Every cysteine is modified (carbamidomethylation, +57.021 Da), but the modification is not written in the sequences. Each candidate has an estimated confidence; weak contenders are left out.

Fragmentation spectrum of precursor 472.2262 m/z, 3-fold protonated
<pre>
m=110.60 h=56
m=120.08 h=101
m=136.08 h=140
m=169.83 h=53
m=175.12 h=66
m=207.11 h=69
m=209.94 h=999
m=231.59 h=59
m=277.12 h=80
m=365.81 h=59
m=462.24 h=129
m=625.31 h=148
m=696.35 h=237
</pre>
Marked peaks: 175.12 is y1 +R | 462.24 is y3 +TW | 625.31 is y4 +Y | 696.35 is y5 +A | 277.12 is b2 +FE | 120.08 is imm(F) | 136.08 is imm(Y)
Top hit: FEDDLVAYTWR (prob. 99%)
Theoretical neutral mass: 1413.6565 Da
Precursor error: +0.2 ppm
Share of listed intensity explained: 41%
Backbone bonds with an ion: 5 of 10
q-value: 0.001
Organism: Dictyostelium discoideum
Observed mass: 1413.657 Da

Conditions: Organism: Dictyostelium discoideum. Cells starved 6 h at 50 million cells/mL in phosphate buffer-sorbitol with CaCl2; supernatant cleared by successive centrifugations and 0.22 µm filtration; proteins identified by ESI-LC-MS/MS on a Q Exactive. Conditions of this sample: material: culture supernatant (secretome); treatment: starvation; time: 6 h; medium: phosphate buffer-sorbitol with 100 µM CaCl2. The proteins were cleaved with trypsin. The spectra were recorded on Q Exactive.